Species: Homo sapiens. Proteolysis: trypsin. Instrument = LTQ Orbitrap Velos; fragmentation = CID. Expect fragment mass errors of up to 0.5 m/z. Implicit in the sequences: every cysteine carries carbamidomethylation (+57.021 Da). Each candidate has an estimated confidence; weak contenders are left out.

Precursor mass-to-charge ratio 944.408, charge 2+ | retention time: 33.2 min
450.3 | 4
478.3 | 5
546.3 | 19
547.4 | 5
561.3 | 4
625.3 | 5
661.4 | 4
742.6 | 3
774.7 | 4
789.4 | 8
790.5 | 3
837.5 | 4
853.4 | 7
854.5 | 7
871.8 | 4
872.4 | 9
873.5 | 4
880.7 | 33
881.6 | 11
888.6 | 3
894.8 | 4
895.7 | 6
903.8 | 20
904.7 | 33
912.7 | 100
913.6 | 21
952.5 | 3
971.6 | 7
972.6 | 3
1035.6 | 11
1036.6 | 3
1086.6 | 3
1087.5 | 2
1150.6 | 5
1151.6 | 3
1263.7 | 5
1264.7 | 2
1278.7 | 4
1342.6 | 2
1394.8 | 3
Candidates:
1) (-17.03)-QQTHM(+15.99)LDVM(+15.99)QDHFSR - very strong
Elemental formula: C78H118N24O27S2 | Bonds covered: 8 of 14 | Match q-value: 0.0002 | Protein's organism: Homo sapiens | Measured neutral mass: 1886.801 Da | Stretches of unproven order: Q1-H4, H12-R15
Annotated peaks: 546.3 (y4) | 661.4 (y5) | 789.4 (y6) | 1035.6 (y8) | 1150.6 (y9) | 1263.7 (y10) | 478.3 (b4) | 625.3 (b5) | 853.4 (b7) | 952.5 (b8) | 1342.6 (b11) | 450.3 (a4) | 547.4 (y4 isotope) | 790.5 (y6 isotope) | 1036.6 (y8 isotope) | 1151.6 (y9 isotope) | 1264.7 (y10 isotope)